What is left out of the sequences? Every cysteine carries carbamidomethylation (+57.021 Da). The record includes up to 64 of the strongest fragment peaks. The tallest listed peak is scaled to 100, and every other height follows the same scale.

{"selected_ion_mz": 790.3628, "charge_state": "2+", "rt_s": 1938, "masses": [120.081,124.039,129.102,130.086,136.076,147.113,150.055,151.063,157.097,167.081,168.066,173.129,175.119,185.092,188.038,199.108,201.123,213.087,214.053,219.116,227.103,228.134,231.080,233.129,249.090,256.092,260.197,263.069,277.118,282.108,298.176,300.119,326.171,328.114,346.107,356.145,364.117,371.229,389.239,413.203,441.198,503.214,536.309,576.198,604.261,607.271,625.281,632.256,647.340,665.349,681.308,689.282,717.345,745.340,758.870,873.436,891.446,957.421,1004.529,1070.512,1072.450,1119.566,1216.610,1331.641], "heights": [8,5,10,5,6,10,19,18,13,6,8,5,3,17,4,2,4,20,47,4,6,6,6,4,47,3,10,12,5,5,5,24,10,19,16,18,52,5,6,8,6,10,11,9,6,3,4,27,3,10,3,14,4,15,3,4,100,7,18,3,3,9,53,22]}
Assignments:
mz,ion
147.113,y1
260.197,y2
389.239,y3
536.309,y4
665.349,y5
891.446,y7
1004.529,y8
1119.566,y9
1216.610,y10
1331.641,y11
249.090,b2
364.117,b3
576.198,b5
689.282,b6
129.102,y1-H2O
130.086,y1-NH3
371.229,y3-H2O
647.340,y5-H2O
873.436,y7-H2O
185.092,b2-CH4SO
231.080,b2-H2O
300.119,b3-CH4SO
346.107,b3-H2O
625.281,b6-CH4SO
199.108,internal PE-CO
213.087,internal DP
227.103,internal PE
263.069,internal M[Oxidation]D
277.118,internal EF
326.171,internal PDI
328.114,internal DPD
356.145,internal PEE
441.198,internal DPDI
503.214,internal PEEF
632.256,internal PEEFE
681.308,internal PDIPEE
745.340,internal PEEFEI
120.081,F immonium
Match: TM[Oxidation]DPDIPEEFEIK [confident]
Molecular formula: C69H106N14O26S | Theoretical neutral mass: 1578.7123 Da | Bonds covered: 10 of 12 | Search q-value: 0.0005 | Stretches of unproven order: T1-M2, P7-E8

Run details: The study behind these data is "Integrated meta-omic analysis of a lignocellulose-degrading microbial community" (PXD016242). Sample conditions: organism: SEM1b microbial consortium (Ruminiclostridium thermocellum, Coprothermobacter proteolyticus, Methanothermobacter thermautotrophicus and others); material: cells from culture; medium: spruce cellulose medium; time: 13 h. The enzyme used for digestion was trypsin. Mass spectrometer Q Exactive, fragmentation HCD.